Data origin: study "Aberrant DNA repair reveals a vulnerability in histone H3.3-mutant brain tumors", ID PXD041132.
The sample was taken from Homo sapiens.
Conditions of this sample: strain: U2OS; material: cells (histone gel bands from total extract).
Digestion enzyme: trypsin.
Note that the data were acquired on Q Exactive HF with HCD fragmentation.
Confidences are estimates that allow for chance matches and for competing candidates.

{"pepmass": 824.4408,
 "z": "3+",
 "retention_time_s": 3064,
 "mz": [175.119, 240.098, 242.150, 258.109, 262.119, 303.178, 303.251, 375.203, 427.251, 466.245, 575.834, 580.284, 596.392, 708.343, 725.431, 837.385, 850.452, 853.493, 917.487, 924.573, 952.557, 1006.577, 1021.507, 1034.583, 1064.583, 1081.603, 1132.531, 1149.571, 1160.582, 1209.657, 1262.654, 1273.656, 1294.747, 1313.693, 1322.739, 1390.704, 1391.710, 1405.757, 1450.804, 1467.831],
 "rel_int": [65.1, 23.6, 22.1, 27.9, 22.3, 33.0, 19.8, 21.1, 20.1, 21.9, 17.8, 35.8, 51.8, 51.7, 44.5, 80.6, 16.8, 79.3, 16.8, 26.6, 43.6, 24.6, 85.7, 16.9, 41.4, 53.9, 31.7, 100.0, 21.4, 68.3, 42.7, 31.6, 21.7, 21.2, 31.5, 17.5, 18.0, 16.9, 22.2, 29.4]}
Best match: VRQLVEQVEQIQK[Propionyl]EQNYQR - high, 90%
Mods: propionylation on K13; Elemental formula: C106H175N33O35; Matched intensity: 79%; Bonds covered: 14 of 18; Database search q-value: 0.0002; Protein match: Transmembrane emp24 domain-containing protein 9 (TMED9, Q9BVK6); Organism: Homo sapiens; Residues whose order the peaks leave open: V1-V5
Matched peaks:
  175.119 y1
  303.178 y2
  466.245 y3
  580.284 y4
  708.343 y5
  837.385 y6
  1021.507 y7
  1149.571 y8
  1262.654 y9
  1390.704 y10
  596.392 b5
  725.431 b6
  853.493 b7
  427.251 b7^2
  952.557 b8
  1081.603 b9
  1209.657 b10
  1322.739 b11
  1450.804 b12
  1132.531 y8-17
  1064.583 b9-17
  1294.747 a11
  240.098 int(EQ-18)
  242.150 int(QL)
  258.109 int(EQ)
  1391.710 y10 13C